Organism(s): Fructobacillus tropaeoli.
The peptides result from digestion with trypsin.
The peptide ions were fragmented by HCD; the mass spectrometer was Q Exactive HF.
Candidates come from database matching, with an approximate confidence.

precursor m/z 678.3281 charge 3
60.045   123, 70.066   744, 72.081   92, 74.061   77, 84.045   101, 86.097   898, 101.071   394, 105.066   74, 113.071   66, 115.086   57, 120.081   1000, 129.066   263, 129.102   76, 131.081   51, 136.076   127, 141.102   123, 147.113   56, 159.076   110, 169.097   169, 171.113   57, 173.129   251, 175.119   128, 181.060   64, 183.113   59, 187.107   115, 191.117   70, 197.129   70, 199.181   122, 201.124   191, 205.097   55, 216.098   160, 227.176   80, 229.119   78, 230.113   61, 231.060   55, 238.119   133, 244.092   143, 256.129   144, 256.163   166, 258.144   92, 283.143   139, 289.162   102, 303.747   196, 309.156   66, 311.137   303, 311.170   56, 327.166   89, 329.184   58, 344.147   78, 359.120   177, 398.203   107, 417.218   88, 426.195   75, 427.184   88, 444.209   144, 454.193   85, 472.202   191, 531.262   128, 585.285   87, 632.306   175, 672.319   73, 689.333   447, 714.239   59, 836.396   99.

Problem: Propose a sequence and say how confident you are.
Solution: {"GADDLLSQPASAAFGTNQNR": "99%"}

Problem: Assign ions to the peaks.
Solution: immonium S = 60.045, immonium P = 70.066, immonium T = 74.061, immonium Q-NH3 = 84.045, immonium L/I = 86.097, a2 = 101.071, immonium F = 120.081, b2 = 129.066, int AS-CO = 131.081, int PA-CO = 141.102, int AS = 159.076, int PA = 169.097, int LS-CO = 173.129, y1 = 175.119, int LS-H2O = 183.113, int LL-CO = 199.181, int LS = 201.124, int FG = 205.097, a3 = 216.098, int LL = 227.176, int DL = 229.119, int ASA = 230.113, int DD = 231.060, int PAS-H2O = 238.119, b3 = 244.092, int PAS = 256.129, y2 = 289.162, int LSQ-H2O = 311.170, int PASA = 327.166, int LSQ = 329.184, int DDL = 344.147, b4 = 359.120, int PASAA = 398.203, y3 = 417.218, a5 = 444.209, b5-H2O = 454.193, b5 = 472.202, y4 = 531.262, b6 = 585.285, y5 = 632.306, b7 = 672.319, y6 = 689.333, y7 = 836.396